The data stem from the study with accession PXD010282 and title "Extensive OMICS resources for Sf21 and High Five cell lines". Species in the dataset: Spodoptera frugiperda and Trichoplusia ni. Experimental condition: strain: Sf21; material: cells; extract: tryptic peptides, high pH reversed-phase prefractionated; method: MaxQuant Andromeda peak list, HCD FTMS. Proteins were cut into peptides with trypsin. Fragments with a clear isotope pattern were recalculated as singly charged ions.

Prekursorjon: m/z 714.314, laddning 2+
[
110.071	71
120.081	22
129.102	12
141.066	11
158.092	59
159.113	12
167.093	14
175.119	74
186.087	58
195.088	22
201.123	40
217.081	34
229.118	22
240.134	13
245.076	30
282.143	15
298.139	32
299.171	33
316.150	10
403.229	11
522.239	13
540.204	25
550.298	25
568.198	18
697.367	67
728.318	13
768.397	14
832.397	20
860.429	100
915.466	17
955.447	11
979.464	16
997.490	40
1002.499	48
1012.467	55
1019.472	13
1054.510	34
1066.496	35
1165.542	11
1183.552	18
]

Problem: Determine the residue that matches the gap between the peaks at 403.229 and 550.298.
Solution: Delta = 147.069; match: phenylalanine (F) (residue mass 147.068).

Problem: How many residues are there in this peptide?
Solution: It contains 11 residues.

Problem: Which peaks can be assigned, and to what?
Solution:
175.119  y1
403.229  y3
550.298  y4
697.367  y5
860.429  y6
997.490  y7
1054.510  y8
1183.552  y9
245.076  b2
568.198  b5
158.092  y1-17
1165.542  y9-18
217.081  a2
540.204  a5
167.093  int GH-28
195.088  int GH
201.123  int VE-28
229.118  int VE
110.071  immonium H
120.081  immonium F

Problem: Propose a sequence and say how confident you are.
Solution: DEEGHYFFVER
Confidence: very strong, 99%